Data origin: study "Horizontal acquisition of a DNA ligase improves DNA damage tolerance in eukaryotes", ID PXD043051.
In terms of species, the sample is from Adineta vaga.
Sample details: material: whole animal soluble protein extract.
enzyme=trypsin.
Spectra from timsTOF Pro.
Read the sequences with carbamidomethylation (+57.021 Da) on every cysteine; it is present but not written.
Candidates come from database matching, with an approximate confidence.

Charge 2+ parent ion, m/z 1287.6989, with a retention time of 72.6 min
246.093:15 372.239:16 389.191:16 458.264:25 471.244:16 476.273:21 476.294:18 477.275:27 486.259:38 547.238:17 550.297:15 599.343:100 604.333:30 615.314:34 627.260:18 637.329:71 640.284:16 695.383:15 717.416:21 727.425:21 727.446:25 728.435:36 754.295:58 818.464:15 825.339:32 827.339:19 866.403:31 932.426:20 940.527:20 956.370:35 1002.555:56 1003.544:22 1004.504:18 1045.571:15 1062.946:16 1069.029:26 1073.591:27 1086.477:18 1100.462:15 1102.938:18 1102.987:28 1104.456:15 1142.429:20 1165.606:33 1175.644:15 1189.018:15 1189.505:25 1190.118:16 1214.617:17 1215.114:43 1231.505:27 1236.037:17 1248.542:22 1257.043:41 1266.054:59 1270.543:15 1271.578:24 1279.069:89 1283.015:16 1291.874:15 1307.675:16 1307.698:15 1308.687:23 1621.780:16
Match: unassigned
Neutral mass: 2573.383 Da